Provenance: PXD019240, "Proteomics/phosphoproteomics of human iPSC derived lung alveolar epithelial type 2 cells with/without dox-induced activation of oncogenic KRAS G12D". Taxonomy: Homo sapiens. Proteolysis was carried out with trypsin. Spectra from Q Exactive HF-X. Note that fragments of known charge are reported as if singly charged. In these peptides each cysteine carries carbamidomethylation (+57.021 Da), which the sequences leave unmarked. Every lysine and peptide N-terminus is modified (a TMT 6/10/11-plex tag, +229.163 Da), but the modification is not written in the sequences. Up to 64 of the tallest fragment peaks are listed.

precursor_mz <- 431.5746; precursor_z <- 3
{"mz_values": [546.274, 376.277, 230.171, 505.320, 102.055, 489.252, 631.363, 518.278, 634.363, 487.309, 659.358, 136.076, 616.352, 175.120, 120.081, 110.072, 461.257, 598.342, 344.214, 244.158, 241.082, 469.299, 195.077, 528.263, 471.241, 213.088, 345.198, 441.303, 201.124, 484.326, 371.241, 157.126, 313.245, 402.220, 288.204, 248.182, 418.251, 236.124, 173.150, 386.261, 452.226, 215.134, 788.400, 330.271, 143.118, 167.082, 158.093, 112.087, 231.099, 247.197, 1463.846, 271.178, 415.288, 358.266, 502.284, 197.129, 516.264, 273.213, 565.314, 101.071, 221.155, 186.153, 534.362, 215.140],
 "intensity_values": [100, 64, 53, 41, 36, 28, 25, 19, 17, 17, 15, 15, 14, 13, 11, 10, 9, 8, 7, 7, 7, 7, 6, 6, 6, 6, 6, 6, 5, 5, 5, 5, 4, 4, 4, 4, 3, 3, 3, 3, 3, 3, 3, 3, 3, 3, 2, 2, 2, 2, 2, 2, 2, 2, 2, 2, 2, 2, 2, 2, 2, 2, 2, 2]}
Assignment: DGSGLEEK
Reliability: 99%
Formula: C49[13C]8H95N11[15N]2O20
Theoretical neutral mass: 1291.7025 Da
Mass error: -0.4 ppm
Intensity explained: 71%
Bond coverage: 7 of 7
Protein: Nuclear autoantigenic sperm protein (NASP, P49321)
Residues: 406-413
Observed mass: 1291.702 Da
Peak annotations: 102.055 (E immonium) | 230.171 (whole tag) | 244.158 (y2-18^2+) | 345.198 (b1) | 358.266 (y1-18) | 376.277 (y1) | 402.220 (b2) | 461.257 (a3) | 471.241 (b3-18) | 487.309 (y2-18) | 489.252 (b3) | 505.320 (y2) | 518.278 (a4) | 528.263 (b4-18) | 546.274 (b4) | 616.352 (y3-18) | 631.363 (a5) | 634.363 (y3) | 659.358 (b5) | 788.400 (b6)